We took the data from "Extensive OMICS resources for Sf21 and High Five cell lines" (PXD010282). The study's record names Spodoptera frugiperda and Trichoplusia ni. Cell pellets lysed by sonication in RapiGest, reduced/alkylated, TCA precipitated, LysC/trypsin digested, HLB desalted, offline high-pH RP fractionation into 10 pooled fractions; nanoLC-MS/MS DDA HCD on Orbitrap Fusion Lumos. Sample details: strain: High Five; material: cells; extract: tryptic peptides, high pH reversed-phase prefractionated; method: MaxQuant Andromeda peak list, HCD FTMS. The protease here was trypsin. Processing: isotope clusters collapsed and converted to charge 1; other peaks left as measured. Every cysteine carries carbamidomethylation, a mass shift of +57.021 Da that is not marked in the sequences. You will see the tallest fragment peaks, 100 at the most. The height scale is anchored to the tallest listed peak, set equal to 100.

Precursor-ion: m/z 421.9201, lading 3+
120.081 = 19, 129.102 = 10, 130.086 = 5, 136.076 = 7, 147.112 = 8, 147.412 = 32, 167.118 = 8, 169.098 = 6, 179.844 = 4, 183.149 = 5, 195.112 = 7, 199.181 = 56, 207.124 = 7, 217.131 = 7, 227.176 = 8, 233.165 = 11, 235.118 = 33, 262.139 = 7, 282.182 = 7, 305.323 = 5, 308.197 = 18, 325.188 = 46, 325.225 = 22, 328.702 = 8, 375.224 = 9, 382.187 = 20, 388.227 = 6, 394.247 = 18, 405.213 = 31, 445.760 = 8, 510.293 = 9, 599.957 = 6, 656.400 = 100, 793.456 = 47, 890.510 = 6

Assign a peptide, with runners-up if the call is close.
LIFPHPAILDK
Certainty: 99%
Next best: none

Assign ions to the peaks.
120.081: Imm-F, 129.102: y1-H2O, 130.086: y1-NH3, 147.112: y1, 169.098: int PA, 199.181: a2, 207.124: int PH-CO, 227.176: b2, 235.118: int PH, 262.139: y2, 282.182: int PAI, 328.702: y6^2, 375.224: y3, 382.187: int FPH, 388.227: y7-H2O^2, 445.760: y8^2, 510.293: y9-H2O^2, 656.400: y6, 793.456: y7, 890.510: y8

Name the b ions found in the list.
b2.

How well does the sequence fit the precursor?
The calculated m/z is 421.9202, so the error is -0.2 ppm.

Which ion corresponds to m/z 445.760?
That peak, m/z 445.760, is y8^2: the last 8 residues (PHPAILDK), charge 2+.